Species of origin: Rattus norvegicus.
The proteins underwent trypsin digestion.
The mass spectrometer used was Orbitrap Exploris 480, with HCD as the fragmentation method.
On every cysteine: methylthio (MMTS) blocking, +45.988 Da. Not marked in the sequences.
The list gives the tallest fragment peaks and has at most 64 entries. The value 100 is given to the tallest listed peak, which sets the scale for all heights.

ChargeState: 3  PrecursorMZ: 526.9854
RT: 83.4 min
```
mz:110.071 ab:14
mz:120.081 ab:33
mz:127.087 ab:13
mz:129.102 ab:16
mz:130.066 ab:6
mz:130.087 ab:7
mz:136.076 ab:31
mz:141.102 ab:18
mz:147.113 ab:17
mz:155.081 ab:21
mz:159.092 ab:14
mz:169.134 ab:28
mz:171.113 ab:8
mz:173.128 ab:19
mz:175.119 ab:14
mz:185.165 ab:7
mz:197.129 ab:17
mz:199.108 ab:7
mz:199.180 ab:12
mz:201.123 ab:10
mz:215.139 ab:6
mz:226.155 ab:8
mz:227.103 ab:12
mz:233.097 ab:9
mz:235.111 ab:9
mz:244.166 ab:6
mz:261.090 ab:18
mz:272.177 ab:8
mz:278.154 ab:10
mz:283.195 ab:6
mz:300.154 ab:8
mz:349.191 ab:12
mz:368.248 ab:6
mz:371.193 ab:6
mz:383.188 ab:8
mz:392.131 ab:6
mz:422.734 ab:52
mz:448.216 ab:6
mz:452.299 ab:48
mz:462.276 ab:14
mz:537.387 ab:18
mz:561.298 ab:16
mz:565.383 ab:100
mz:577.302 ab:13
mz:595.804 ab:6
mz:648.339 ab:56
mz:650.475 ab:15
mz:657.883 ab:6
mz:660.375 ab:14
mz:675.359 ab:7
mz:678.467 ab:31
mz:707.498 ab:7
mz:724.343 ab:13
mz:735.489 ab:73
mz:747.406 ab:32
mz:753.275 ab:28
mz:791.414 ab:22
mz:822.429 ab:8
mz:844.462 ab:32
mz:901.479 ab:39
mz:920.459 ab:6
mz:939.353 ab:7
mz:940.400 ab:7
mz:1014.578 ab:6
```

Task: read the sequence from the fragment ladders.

A precursor at m/z 526.9854 with charge 3+ means a neutral mass of 1577.934 Da.

We read the y series from the C-terminus, starting from water plus a proton (19.018):
y1 147.113: +128.095 = K
y2 278.154: +131.041 = M
y3 349.191: +71.037 = A
y4 462.276: +113.085 = L/I
y5 577.302: +115.026 = D
y6 648.339: +71.037 = A
y7 747.406: +99.067 = V
y8 844.462: +97.056 = P
y9 901.479: +57.017 = G
Difference between MH+ and the last y ion: 677.46 = a stretch that the mass alone does not identify

b-ion ladder, read starting at the N-terminus, from a single proton (1.007):
b(n) 452.299: +451.292 = a stretch that the mass alone does not identify
b(n) 565.383: +113.084 = L/I
b(n) 678.467: +113.084 = L/I
b(n) 735.489: +57.022 = G

The steps fix {451.292}LLGPVADLAMK, where a mass stands for residues that they leave open. Any L could be I.

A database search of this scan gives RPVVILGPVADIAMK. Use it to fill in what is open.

RPVV accounts for the 451.292 gap (calc. 451.291).
Total: 1577.933 Da calculated, 1577.934 Da from the precursor.

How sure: 99%
What each peak is: 147.113 (y1), 278.154 (y2), 349.191 (y3), 462.276 (y4), 577.302 (y5), 648.339 (y6), 747.406 (y7), 844.462 (y8), 422.734 (y8 2+), 901.479 (y9), 452.299 (b4), 565.383 (b5), 283.195 (b5 2+), 678.467 (b6), 735.489 (b7), 368.248 (b7 2+), 129.102 (y1-H2O), 130.087 (y1-NH3), 537.387 (a5), 650.475 (a6), 707.498 (a7), 127.087 (internal GP-CO), 155.081 (internal GP), 169.134 (internal PV-CO), 171.113 (internal LG), 197.129 (internal PV), 300.154 (internal ADI), 371.193 (internal ADIA)